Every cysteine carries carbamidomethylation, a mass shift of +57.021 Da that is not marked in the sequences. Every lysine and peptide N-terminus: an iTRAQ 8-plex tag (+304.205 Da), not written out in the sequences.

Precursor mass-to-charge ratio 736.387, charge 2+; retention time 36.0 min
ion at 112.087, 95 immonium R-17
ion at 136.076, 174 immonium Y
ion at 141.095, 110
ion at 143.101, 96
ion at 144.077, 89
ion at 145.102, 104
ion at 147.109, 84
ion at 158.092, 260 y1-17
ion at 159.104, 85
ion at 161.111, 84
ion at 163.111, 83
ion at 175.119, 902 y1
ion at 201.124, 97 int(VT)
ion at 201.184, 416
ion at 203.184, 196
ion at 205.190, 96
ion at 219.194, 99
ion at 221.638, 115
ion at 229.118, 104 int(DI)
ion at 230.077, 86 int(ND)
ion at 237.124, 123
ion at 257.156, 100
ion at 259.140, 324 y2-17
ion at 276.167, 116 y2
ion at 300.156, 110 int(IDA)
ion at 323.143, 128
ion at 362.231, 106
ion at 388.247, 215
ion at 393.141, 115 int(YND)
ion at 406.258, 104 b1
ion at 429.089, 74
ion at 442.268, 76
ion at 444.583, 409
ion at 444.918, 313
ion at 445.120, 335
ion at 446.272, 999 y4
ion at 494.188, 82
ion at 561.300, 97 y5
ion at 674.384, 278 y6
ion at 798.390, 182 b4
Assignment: TYNDIDAVTR 0.99
Modified residues: only the fixed ones | Intensity explained: 53% | Cleavages seen: 6 of 9 | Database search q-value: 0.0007 | Neutral mass: 1470.759 Da | Residues whose order the peaks leave open: Y2-D4, A7-V8

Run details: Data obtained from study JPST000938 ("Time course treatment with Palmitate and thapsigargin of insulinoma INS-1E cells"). Source species: Rattus rattus. Sample details: material: INS-1E insulinoma cells; strain: INS-1E. Cleavage enzyme: trypsin. Instrument: LTQ Orbitrap Velos, HCD.